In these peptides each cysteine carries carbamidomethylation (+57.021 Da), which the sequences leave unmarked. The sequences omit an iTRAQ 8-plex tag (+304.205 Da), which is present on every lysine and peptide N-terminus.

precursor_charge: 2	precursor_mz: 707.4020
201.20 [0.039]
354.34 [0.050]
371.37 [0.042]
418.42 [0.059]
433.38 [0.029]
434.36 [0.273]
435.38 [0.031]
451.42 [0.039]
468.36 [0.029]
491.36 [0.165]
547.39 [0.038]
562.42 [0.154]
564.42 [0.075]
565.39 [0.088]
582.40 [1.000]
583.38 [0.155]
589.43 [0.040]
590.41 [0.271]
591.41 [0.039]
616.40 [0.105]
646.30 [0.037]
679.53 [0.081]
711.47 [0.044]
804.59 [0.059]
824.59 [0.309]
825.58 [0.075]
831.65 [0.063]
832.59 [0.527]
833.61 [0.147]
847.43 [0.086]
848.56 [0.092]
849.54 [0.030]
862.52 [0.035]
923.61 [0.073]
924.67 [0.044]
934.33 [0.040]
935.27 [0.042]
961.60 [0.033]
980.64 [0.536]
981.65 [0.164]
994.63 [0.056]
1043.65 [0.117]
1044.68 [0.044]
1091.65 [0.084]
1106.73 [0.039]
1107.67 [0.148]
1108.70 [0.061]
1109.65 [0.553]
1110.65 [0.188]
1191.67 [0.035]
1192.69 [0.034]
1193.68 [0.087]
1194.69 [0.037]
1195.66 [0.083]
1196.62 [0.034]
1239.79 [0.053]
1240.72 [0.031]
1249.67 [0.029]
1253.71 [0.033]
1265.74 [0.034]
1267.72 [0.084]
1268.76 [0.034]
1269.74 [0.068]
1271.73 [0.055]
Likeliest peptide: EGVLEPNPVR [confident, 99%]
PTMs: only the fixed ones | Elemental formula: C55[13C]7H104N17[15N]O19 | Theoretical neutral mass: 1412.7930 Da | Precursor error: -2.5 ppm | Cleavages seen: 7 of 9 | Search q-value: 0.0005 | Source protein: Coiled-coil domain containing 9 (Ccdc9, M0RA86) | Position in protein: 169-178 | Neutral mass: 1412.789 Da
Explained peaks:
ion	m/z
y_3-NH3	354.34
y_3	371.37
b_1	434.36
b_1+i	435.38
y_4-NH3	468.36
b_2	491.36
a_3	562.42
y_5-H2O	564.42
y_5-NH3	565.39
y_5	582.40
y_5+i	583.38
b_3	590.41
b_3+i	591.41
y_6	711.47
a_5	804.59
y_7	824.59
y_7+i	825.58
b_5	832.59
b_5+i	833.61
y_8	923.61
y_8+i	924.67
y_9	980.64
y_9+i	981.65
b_7	1043.65
b_7+i	1044.68
b_9	1239.79
b_9+i	1240.72

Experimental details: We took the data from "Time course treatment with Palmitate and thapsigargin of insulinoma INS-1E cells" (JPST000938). Material from Rattus rattus was analysed. The sample: material: INS-1E insulinoma cells; strain: INS-1E. The sample was digested using trypsin. Note that the data were acquired on LTQ Orbitrap Velos with CID fragmentation. MS2 resolution: low (0.5 m/z tolerance).